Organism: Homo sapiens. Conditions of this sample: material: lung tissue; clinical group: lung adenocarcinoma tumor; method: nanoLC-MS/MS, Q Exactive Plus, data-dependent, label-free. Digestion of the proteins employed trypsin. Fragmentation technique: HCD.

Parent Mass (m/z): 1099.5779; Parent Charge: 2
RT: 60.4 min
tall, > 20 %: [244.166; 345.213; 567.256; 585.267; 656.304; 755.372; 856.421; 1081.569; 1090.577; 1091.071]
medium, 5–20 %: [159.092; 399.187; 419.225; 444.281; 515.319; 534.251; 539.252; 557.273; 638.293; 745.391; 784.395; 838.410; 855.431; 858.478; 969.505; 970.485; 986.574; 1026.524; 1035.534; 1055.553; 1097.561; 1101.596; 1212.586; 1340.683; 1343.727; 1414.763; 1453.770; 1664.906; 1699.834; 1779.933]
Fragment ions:
y4	419.225
y5	534.251
y7	784.395
y8	855.431
y10	1097.561
y11	1212.586
y12	1340.683
y13	1453.770
y15	1699.834
y18^2	1035.534
b6	745.391
b7	858.478
b8	986.574
b9	1101.596
b11	1343.727
b12	1414.763
b14	1664.906
b15	1779.933
b17^2	969.505
b18^2	1026.524
y8-NH3	838.410
precursor-H2O^2	1090.577
precursor-NH3^2	1091.071
First choice: KKLEMDLKDLEAHIDSANK
Confidence: near certain
Mods: none; Precursor mass error: -0.0 ppm; Explained intensity: 36%; Source protein: Myosin-9 (MYH9, P35579); Location: 1613-1631; Organism: Homo sapiens; Precursor neutral mass: 2197.141 Da